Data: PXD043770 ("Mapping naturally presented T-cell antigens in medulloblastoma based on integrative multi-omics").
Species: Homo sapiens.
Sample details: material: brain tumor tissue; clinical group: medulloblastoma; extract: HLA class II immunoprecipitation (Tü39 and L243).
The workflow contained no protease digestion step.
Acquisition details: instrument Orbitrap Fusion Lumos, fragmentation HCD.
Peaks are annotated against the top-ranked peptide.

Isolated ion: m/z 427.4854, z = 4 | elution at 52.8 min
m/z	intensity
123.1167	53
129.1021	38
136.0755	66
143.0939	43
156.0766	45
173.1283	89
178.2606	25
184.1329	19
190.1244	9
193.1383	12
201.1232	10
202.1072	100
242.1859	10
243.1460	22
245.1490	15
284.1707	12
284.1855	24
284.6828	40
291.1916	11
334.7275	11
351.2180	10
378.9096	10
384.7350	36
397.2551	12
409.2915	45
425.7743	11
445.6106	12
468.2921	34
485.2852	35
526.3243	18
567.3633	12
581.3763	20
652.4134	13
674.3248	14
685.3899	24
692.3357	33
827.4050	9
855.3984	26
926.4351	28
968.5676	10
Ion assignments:
* 156.0766 = y1
* 284.1707 = y2
* 397.2551 = y3
* 468.2921 = y4
* 581.3763 = y5
* 291.1916 = y5(2+)
* 652.4134 = y6
* 201.1232 = b2
* 173.1283 = a2
* 136.0755 = immonium Y
Candidate peptides:
  TVDARVYSYALALKH, 0.99
Molecular formula: C78H123N21O22
Error: -1.6 ppm
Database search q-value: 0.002
Organism: Homo sapiens
Order not fixed by the main ion series: T1-V2, D3-Y9